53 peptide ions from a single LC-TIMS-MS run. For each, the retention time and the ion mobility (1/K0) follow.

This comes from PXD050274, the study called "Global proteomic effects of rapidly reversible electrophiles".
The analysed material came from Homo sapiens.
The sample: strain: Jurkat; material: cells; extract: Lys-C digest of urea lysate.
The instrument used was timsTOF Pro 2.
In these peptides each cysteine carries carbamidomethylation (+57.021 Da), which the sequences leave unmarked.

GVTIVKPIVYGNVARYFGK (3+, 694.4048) RT 36.6 min; 1/K0 = 0.984
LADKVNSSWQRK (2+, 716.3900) RT 17.8 min; 1/K0 = 0.986
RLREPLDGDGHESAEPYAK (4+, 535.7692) RT 20.2 min; 1/K0 = 0.869
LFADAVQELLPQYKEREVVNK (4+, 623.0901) RT 38.1 min; 1/K0 = 0.859
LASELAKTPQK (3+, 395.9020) RT 17.9 min; 1/K0 = 0.785
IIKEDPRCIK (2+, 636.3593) RT 18.1 min; 1/K0 = 0.946
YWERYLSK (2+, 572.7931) RT 26.2 min; 1/K0 = 0.877
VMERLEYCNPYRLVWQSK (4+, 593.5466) RT 34.6 min; 1/K0 = 0.835
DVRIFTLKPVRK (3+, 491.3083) RT 26.2 min; 1/K0 = 0.778
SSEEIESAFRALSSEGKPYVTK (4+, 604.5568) RT 36.2 min; 1/K0 = 0.908
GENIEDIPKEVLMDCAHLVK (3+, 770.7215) RT 40.1 min; 1/K0 = 0.996
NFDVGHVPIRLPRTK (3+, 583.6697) RT 29.3 min; 1/K0 = 0.852
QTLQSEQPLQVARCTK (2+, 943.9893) RT 23.8 min; 1/K0 = 1.124
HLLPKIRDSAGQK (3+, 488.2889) RT 17.8 min; 1/K0 = 0.801
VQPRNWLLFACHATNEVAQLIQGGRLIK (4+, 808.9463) RT 49.6 min; 1/K0 = 1.009
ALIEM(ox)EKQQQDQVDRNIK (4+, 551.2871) RT 21.7 min; 1/K0 = 0.810
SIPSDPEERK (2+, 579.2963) RT 16.1 min; 1/K0 = 0.866
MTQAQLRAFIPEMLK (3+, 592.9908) RT 41.0 min; 1/K0 = 0.890
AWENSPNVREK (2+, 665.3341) RT 18.4 min; 1/K0 = 0.932
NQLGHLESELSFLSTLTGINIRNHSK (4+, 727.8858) RT 45.5 min; 1/K0 = 0.935
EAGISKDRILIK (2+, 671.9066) RT 22.7 min; 1/K0 = 0.965
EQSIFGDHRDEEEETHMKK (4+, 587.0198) RT 19.6 min; 1/K0 = 0.823
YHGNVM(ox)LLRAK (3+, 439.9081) RT 19.7 min; 1/K0 = 0.733
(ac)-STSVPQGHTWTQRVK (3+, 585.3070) RT 22.7 min; 1/K0 = 0.861
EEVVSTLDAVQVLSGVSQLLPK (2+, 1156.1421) RT 55.7 min; 1/K0 = 1.253
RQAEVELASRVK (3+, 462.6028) RT 18.8 min; 1/K0 = 0.771
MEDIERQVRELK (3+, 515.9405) RT 25.5 min; 1/K0 = 0.759
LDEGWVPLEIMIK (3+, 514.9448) RT 49.1 min; 1/K0 = 0.785
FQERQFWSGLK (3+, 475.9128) RT 31.2 min; 1/K0 = 0.746
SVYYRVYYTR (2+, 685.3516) RT 25.3 min; 1/K0 = 0.990
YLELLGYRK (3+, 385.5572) RT 31.0 min; 1/K0 = 0.710
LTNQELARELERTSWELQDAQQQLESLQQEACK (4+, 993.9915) RT 46.9 min; 1/K0 = 0.959
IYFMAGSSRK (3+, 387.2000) RT 24.0 min; 1/K0 = 0.707
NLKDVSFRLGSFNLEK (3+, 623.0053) RT 35.5 min; 1/K0 = 0.857
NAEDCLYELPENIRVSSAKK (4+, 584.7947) RT 31.8 min; 1/K0 = 0.816
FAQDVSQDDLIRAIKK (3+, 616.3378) RT 30.0 min; 1/K0 = 0.857
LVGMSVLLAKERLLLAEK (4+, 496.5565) RT 40.0 min; 1/K0 = 0.795
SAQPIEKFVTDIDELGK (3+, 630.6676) RT 41.0 min; 1/K0 = 0.843
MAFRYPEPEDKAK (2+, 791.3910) RT 23.5 min; 1/K0 = 1.048
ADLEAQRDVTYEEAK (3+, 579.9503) RT 21.9 min; 1/K0 = 0.839
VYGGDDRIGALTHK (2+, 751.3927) RT 22.0 min; 1/K0 = 1.017
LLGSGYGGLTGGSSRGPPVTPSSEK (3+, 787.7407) RT 28.3 min; 1/K0 = 0.912
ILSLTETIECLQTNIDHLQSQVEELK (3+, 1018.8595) RT 56.6 min; 1/K0 = 1.053
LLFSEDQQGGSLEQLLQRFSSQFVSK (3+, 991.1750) RT 54.3 min; 1/K0 = 1.017
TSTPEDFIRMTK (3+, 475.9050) RT 30.4 min; 1/K0 = 0.757
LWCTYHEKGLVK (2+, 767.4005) RT 23.5 min; 1/K0 = 1.033
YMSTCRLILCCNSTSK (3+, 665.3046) RT 27.6 min; 1/K0 = 0.839
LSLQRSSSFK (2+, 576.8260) RT 21.4 min; 1/K0 = 0.901
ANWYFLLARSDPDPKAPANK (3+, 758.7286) RT 36.0 min; 1/K0 = 0.939
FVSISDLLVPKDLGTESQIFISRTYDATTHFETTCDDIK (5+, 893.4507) RT 50.1 min; 1/K0 = 1.036
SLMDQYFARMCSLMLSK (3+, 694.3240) RT 48.0 min; 1/K0 = 0.833
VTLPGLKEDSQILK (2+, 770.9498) RT 32.6 min; 1/K0 = 1.090
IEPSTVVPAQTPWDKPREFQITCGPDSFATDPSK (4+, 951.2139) RT 37.0 min; 1/K0 = 0.973